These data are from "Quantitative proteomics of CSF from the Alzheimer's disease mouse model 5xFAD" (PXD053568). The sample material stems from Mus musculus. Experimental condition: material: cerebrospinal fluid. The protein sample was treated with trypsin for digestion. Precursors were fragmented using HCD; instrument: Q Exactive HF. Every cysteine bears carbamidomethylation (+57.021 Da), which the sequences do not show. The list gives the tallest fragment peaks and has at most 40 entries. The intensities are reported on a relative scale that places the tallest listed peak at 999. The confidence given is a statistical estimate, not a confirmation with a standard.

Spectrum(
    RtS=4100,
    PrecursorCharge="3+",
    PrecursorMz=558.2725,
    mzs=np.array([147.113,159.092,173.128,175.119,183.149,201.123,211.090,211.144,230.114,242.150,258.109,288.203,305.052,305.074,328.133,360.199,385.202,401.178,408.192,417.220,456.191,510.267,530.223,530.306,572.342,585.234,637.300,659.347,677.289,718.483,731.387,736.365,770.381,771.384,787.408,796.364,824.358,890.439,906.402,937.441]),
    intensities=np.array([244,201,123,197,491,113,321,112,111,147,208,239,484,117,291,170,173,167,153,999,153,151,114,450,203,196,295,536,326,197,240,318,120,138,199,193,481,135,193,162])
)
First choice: REN(+0.98)EFFIVTQTCK
Est. probability: 98%
PTMs: deamidation on N3 | Molecular formula: C73H113N19O24S | Error: +1.8 ppm | Intensity explained: 25% | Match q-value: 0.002 | Neutral mass: 1671.796 Da | Order not fixed by the main ion series: R1-N3, T9-Q10, T11-C12
Peaks accounted for: 147.113 is y1, 408.192 is y3, 637.300 is y5, 736.365 is y6, 401.178 is b3, 530.223 is b4, 677.289 is b5, 824.358 is b6, 937.441 is b7, 796.364 is a6